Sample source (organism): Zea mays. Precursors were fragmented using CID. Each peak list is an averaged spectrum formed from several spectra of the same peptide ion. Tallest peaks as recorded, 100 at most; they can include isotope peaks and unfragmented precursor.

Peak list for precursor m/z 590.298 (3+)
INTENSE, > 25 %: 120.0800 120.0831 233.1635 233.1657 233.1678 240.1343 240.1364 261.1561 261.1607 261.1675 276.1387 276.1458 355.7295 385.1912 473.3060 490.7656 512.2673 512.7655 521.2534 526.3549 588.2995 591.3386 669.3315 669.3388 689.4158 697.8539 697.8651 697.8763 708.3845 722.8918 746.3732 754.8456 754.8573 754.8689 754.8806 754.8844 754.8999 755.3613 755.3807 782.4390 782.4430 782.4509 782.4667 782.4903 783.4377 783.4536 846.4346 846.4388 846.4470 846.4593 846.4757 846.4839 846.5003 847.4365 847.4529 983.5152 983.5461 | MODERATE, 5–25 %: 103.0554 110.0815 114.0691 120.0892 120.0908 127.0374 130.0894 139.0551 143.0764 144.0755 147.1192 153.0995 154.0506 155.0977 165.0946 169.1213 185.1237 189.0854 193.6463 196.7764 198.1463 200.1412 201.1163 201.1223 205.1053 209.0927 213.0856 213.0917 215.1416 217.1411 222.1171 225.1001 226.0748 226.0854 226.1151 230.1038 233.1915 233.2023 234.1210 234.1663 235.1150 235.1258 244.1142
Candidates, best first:
1. LFNGPDAAHPGTVVM[Oxidation]AR, 0.90
Modified residues: oxidation on M15; Calculated mass: 1767.8726 Da; Share of listed intensity explained: 13%; Backbone bonds with an ion: 5 of 16; Residues the ladder does not order: L1-F2, P5-A8, P10-R17
Fragment annotation: 120.0800 is immonium F, 669.3388 is y13 2+, 782.4509 is y8-CH4SO, 233.1657 is a2, 261.1607 is b2, 697.8539 is y14 2+, 754.8689 is y15 2+, 846.4470 is y8, 983.5152 is y9